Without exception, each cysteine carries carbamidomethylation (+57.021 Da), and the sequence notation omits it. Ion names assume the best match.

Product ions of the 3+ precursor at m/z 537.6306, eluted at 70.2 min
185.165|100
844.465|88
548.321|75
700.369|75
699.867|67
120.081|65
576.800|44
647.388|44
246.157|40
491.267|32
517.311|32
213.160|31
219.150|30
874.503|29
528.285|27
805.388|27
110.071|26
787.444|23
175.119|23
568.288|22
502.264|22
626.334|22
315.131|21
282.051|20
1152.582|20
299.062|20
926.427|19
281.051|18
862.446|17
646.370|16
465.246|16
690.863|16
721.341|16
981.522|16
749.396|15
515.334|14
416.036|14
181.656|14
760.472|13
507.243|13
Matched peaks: y1 +R (175.119), y5 (517.311), y8 +GNV (787.444), y9 +G (844.465), y10 +H (981.522), y10++ (491.267), y12 +NG (1152.582), y12++ (576.800), y13++ +V (626.334), y14++ +F (699.867), y15++ +V (749.396), b2 +LV (213.160), y12-NH3++ (568.288), y14-H2O++ (690.863), a2 (185.165), H immonium (110.071), F immonium (120.081), y14++ iso1 (700.369)
Candidates:
1. LVFVNGHGGNVGALTR	0.99
Chemical formula: C71H115N23O20
Error: +0.7 ppm
Cleavages seen: 9 of 15
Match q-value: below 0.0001
From protein: Mycofactocin precursor peptide peptidase (mftE, P9WP59)
Protein positions: 122-137
Neutral mass: 1609.870 Da
Order taken from the database: N5-G6, G9-V11, G12-T15
Probable co-eluting peptide: AENIVPLYR (2+, m/z 537.80): b3 (315.131), y4 (548.321), y5 (647.388), y6 (760.472)

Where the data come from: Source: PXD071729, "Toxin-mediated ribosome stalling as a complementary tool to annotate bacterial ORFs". Source species: Mycobacterium tuberculosis H37Rv. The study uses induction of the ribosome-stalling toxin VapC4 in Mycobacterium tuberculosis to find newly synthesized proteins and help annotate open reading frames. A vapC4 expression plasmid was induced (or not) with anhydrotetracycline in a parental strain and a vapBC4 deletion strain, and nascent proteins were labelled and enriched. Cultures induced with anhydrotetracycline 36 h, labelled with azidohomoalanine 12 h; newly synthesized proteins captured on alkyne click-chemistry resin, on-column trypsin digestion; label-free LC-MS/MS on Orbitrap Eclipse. The digesting enzyme was trypsin. The spectra were recorded on Orbitrap Eclipse.